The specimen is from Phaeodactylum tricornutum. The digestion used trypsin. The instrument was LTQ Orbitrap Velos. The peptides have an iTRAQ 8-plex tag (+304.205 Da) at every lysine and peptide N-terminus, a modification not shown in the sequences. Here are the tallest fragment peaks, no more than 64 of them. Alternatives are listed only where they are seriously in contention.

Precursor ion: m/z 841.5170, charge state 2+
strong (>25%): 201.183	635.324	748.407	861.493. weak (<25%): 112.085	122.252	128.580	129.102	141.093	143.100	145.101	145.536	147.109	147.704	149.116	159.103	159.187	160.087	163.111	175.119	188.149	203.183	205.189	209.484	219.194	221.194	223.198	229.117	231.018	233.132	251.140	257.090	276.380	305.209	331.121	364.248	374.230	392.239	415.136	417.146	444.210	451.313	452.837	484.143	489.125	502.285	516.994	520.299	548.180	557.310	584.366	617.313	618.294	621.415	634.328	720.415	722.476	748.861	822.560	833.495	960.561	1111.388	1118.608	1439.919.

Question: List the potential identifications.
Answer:
1. SQDILVTGIK - confident

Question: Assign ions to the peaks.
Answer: 229.117 = int DI, 305.209 = cleaved tag, 364.248 = a(1), 392.239 = b(1), 451.313 = y(1), 502.285 = b(2)-H2O, 520.299 = b(2), 617.313 = b(3)-H2O, 618.294 = b(3)-NH3, 621.415 = y(3), 635.324 = b(3), 720.415 = a(4), 722.476 = y(4), 748.407 = b(4), 833.495 = a(5), 861.493 = b(5), 960.561 = b(6), 1118.608 = b(8)

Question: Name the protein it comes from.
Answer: ATP synthase subunit beta (atpB, B7FS46), residues 150 to 159.

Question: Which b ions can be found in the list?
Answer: b1, b2, b3, b4, b5, b6 and b8.

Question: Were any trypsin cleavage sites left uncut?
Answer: No missed cleavages.